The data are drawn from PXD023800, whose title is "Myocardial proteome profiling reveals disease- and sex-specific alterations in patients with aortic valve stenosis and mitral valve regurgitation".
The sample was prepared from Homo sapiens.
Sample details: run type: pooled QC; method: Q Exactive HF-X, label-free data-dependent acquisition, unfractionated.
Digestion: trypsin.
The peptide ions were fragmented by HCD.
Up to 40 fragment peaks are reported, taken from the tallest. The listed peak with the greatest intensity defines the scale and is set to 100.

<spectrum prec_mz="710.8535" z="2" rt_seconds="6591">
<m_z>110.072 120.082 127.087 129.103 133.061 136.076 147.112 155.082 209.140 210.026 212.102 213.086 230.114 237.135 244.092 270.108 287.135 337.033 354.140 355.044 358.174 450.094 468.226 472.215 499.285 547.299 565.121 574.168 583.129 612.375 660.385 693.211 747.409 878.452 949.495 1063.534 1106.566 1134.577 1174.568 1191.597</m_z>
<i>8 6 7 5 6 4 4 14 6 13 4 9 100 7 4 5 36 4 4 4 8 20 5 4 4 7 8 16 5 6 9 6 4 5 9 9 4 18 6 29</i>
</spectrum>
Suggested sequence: HVGPGVLSMANAGPN
Posterior probability: 99%
PTMs: none
Elemental formula: C60H97N19O19S
Calculated mass: 1419.6929 Da
Precursor error: -0.3 ppm
Bonds covered: 10 of 14
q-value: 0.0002
Organism: Homo sapiens
Specificity: one end was not made by the enzyme
Peak labels:
ion	m/z
H immonium	110.07
int. GP-CO	127.09
y1	133.06
int. GP	155.08
a2	209.14
y2-H2O	212.10
y2-NH3	213.09
y2	230.11
b2	237.14
y3-NH3	270.11
y3	287.14
y4	358.17
y5	472.22
b6	547.30
b7	660.39
b8	747.41
b9	878.45
b10	949.50
b11	1063.53
b12	1134.58
b13-NH3	1174.57
b13	1191.60